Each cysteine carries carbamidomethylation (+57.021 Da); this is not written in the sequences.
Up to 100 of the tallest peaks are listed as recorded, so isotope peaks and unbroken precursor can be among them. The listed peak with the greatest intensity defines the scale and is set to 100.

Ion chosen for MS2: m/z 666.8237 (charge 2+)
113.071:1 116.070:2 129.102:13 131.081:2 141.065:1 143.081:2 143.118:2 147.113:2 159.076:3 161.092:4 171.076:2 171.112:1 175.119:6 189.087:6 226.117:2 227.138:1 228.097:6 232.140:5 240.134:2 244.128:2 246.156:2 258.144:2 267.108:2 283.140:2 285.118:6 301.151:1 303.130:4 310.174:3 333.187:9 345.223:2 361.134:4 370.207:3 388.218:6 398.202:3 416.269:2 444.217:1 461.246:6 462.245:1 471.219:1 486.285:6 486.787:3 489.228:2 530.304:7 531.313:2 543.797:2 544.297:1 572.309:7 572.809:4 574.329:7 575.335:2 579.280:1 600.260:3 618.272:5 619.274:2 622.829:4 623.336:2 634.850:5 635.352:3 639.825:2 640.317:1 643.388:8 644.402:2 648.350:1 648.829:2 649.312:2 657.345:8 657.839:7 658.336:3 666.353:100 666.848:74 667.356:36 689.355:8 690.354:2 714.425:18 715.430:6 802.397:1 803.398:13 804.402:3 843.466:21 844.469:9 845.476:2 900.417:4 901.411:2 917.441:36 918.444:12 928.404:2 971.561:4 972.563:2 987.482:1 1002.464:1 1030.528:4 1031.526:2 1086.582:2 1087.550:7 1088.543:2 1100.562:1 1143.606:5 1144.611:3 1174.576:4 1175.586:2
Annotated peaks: 175.119 y1 +R, 246.156 y2 +A, 333.187 y3 +S, 461.246 y4 +Q, 574.329 y5 +L, 689.355 y6 +D, 803.398 y7 +N, 917.441 y8 +N, 1030.528 y9 +I, 1087.550 y10 +G, 1174.576 y11 +S, 159.076 b2 +GT, 303.130 b4 +SG, 444.217 y4-NH3, 900.417 y8-NH3, 579.280 y11-NH3++, 141.065 b2-H2O, 228.097 b3-H2O, 285.118 b4-H2O, 398.202 b5-H2O, 131.081 a2, 240.134 internal SGI-H2O, 258.144 internal SGI, 471.219 internal NDLQ, 462.245 y4 iso1, 575.335 y5 iso1, 690.354 y6 iso1, 804.402 y7 iso1, 918.444 y8 iso1, 1031.526 y9 iso1, 1175.586 y11 iso1
Top candidate: GTSGINNDLQSAR (good, 90%)
Modified residues: none; Mass error: -7.6 ppm; Matched intensity: 27%; Order taken from the database: G1-T2
Probably co-isolated: STGDKEALNAIGR (2+, m/z 666.35): 189.087 b2, 232.140 y2, 345.223 y3, 361.134 b4, 489.228 b5, 530.304 y5, 618.272 b6, 643.388 y6, 714.425 y7, 802.397 b8, 843.466 y8, 971.561 y9, 1086.582 y10, 1100.562 b11, 1143.606 y11

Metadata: The proteins had been digested by trypsin. Instrument = Orbitrap Exploris 480; fragmentation = HCD.